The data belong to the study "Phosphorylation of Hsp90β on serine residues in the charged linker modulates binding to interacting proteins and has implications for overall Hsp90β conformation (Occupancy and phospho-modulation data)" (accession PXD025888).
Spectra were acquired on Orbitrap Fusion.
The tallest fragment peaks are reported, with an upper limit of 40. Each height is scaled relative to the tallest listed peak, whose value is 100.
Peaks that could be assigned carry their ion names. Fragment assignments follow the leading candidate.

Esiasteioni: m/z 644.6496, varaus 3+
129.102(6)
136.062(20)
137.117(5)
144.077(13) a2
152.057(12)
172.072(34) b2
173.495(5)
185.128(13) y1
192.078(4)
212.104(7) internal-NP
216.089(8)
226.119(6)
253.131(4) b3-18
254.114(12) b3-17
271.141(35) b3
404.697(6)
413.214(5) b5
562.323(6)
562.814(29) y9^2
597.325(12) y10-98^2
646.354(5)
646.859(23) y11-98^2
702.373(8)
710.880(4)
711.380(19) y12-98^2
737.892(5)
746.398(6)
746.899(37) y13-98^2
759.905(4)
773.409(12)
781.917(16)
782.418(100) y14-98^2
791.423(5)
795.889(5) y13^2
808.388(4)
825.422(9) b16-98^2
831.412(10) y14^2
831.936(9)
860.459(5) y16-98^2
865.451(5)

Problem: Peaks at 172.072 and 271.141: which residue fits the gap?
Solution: A residue mass of 99.068, that of valine (V), matches the observed gap of 99.069.

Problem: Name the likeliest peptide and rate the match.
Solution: NGVAAEVS[Phospho]PAK[Label:13C(6)15N(2)]EENPR[Label:13C(6)15N(4)]R[Label:13C(6)15N(4)] (confidence 99%)

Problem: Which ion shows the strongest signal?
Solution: The ion y14-98^2 accounts for m/z 782.418: the last 14 residues (AAEVSPAKEENPRR), charge 2+ after loss of phosphoric acid.

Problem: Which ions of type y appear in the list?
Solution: y1, y9, y13 and y14.

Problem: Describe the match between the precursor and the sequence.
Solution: Theory gives m/z 644.6492; the error is then +0.7 ppm.

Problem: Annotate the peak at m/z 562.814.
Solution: The annotation at m/z 562.814 is y9^2, which stands for the last 9 residues (PAKEENPRR), charge 2+.